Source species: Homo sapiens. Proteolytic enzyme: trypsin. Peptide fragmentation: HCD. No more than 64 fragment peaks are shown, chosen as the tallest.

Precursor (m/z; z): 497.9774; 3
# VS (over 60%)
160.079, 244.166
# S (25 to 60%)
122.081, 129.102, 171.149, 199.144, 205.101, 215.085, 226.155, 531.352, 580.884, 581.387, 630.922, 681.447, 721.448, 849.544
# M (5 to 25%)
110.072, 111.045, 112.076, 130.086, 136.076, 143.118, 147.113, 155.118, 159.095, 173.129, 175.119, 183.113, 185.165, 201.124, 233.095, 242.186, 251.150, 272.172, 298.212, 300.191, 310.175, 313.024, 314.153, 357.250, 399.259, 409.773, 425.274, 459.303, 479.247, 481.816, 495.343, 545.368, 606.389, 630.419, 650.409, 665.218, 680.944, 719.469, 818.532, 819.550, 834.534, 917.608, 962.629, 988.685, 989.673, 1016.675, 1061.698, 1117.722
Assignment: MTVVVLKARHLPK (0.99)
Mods: none
Theoretical neutral mass: 1490.9119 Da
Precursor mass error: -1.0 ppm
Intensity explained: 57%
Taxon: Homo sapiens
Measured neutral mass: 1490.910 Da
Order taken from the database: R9-H10
Interpreted peaks:
| m/z | ion |
|---|---|
| 147.113 | y1 |
| 244.166 | y2 |
| 357.250 | y3 |
| 650.409 | y5 |
| 721.448 | y6 |
| 849.544 | y7 |
| 425.274 | y7²⁺ |
| 962.629 | y8 |
| 481.816 | y8²⁺ |
| 1061.698 | y9 |
| 531.352 | y9²⁺ |
| 580.884 | y10²⁺ |
| 630.419 | y11²⁺ |
| 680.944 | y12²⁺ |
| 233.095 | b2 |
| 129.102 | y1-H2O |
| 130.086 | y1-NH3 |
| 226.155 | y2-H2O |
| 215.085 | b2-H2O |
| 314.153 | b3-H2O |
| 205.101 | a2 |
| 298.212 | int VVV |
| 300.191 | int TVV |
| 399.259 | int TVVV |
| 110.072 | imm H |
| 581.387 | y10²⁺ 13C |
| 630.922 | y11²⁺ 13C |
| 681.447 | y12²⁺ 13C |